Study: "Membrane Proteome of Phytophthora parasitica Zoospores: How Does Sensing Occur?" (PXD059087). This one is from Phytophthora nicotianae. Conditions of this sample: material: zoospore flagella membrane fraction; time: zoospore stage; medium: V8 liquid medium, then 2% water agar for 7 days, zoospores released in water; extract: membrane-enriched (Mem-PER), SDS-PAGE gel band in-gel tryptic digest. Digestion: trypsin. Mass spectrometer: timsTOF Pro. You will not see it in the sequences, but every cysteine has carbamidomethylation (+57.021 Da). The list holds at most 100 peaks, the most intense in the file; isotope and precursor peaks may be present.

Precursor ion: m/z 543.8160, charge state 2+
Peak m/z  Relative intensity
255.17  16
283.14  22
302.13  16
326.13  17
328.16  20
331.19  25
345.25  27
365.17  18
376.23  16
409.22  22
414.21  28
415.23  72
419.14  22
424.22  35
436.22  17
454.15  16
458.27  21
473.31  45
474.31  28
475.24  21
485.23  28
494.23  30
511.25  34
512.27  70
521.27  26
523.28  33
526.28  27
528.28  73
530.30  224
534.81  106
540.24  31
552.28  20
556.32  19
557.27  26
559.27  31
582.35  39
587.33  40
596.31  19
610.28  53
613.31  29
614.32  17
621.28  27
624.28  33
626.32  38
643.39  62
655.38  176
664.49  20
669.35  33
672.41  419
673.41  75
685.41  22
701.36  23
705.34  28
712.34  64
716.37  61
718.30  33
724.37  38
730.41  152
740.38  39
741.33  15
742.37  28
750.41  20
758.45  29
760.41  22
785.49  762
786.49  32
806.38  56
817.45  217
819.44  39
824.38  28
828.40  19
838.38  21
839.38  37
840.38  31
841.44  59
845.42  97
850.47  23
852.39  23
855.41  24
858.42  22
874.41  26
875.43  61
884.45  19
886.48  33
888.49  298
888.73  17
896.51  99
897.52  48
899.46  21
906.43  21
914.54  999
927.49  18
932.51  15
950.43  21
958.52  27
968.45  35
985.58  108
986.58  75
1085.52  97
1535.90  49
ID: TAELQAQVVK
Conf.: very strong, 99%
Chemical formula: C47H83N13O16; Theoretical neutral mass: 1085.6081 Da; Explained intensity: 48%; Bonds covered: 7 of 9; Observed mass: 1085.617 Da
Marked peaks: 302.13 (b3), 328.16 (int QAQ), 345.25 (y3), 415.23 (b4), 473.31 (y4), 474.31 (y4 iso1), 534.81 (precursor-H2O^2), 596.31 (b6-H2O), 655.38 (y6-NH3), 672.41 (y6), 673.41 (y6 iso1), 724.37 (b7-H2O), 742.37 (b7), 785.49 (y7), 786.49 (y7 iso1), 841.44 (b8), 914.54 (y8), 985.58 (y9), 986.58 (y9 iso1)